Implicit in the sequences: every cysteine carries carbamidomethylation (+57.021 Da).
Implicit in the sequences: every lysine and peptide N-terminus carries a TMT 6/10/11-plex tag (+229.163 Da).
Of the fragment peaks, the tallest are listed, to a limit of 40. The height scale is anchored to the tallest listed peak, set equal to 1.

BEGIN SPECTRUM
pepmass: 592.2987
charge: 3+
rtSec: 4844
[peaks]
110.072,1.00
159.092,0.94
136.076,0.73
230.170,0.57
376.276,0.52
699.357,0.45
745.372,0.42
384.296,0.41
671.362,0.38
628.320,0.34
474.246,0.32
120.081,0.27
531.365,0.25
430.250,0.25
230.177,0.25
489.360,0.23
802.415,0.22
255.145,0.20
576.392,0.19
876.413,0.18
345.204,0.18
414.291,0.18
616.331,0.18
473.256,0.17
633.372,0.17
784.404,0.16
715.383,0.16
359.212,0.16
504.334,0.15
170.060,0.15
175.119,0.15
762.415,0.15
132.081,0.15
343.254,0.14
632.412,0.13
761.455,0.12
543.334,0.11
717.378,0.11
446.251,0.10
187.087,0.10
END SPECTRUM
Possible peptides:
#1 EAWEMHEFLTPR (0.99)
Formula: C78[13C]4H120N19[15N]O22S | Matched intensity: 43% | Bonds covered: 8 of 11 | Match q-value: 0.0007 | Protein: InaD-like protein (PATJ, Q8NI35) | Protein's organism: Homo sapiens
Peak annotations: y1 at 175.119 | y5 at 633.372 | y6 at 762.415 | b1 at 359.212 | b2 at 430.250 | b3 at 616.331 | b4 at 745.372 | b5 at 876.413 | y2-NH3 at 255.145 | a4 at 717.378 | imm H at 110.072 | imm F at 120.081 | imm W at 159.092 | whole tag at 230.170

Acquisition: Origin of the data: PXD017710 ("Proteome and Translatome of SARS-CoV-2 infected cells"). The origin of the sample is Homo sapiens. Digestion of the proteins employed trypsin. Spectra were recorded on Q Exactive HF using HCD fragmentation.